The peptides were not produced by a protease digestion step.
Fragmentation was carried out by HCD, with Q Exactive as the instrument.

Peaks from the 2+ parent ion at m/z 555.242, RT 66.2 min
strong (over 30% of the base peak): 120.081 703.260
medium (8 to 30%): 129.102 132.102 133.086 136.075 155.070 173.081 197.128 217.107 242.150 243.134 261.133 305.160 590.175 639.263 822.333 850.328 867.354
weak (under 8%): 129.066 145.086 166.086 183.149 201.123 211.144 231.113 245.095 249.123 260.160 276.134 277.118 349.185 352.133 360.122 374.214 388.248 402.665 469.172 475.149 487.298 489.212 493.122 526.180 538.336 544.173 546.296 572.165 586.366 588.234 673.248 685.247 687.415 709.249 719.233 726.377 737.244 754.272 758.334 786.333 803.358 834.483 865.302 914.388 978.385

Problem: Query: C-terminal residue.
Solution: L/I, leucine or isoleucine.

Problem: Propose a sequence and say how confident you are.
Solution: IPM(ox)DDDFQL
Confidence in the match: 0.98

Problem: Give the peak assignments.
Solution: 120.081 (immonium F); 703.260 (b6); 132.102 (y1); 243.134 (y2-NH3); 590.175 (internal PM(ox)DDD); 822.333 (a7); 850.328 (b7); 242.150 (y2-H2O); 639.263 (b6-CH4SO); 475.149 (internal PM(ox)DD); 737.244 (internal PM(ox)DDDF); 360.122 (internal PM(ox)D); 245.095 (internal PM(ox)); 978.385 (b8); 588.234 (b5); 786.333 (b7-CH4SO); 685.247 (b6-H2O); 276.134 (internal FQ); 183.149 (a2); 493.122 (internal M(ox)DDD); 211.144 (b2); 914.388 (b8-CH4SO); 260.160 (y2)

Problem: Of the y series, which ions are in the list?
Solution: y1 and y2.